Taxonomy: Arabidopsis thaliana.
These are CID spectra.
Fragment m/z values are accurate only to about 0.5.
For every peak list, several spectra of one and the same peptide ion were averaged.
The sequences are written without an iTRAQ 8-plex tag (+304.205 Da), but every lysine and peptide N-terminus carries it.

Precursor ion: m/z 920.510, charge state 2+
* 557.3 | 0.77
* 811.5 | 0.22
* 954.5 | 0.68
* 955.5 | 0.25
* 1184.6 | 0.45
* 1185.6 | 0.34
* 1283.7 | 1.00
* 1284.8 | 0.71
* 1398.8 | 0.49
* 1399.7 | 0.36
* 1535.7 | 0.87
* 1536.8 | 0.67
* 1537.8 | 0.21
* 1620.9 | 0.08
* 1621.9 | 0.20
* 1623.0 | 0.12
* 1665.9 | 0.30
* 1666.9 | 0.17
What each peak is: 557.3 -> b2 | 954.5 -> y8 | 955.5 -> y8 M+1 | 1184.6 -> y10 | 1185.6 -> y10 M+1 | 1283.7 -> y11 | 1284.8 -> y11 M+1 | 1398.8 -> y12 | 1399.7 -> y12 M+1 | 1665.9 -> b12 | 1666.9 -> b12 M+1
Putative peptide: HDVTEPLLIEVDR
Estimated probability: 90%
Chemical formula: C74[13C]7H134N21[15N]O26 | Bond coverage: 5 of 12 | Protein match: UDP-glucuronic acid decarboxylase 3 (UXS3, Q9FIE8) | Location: 85-97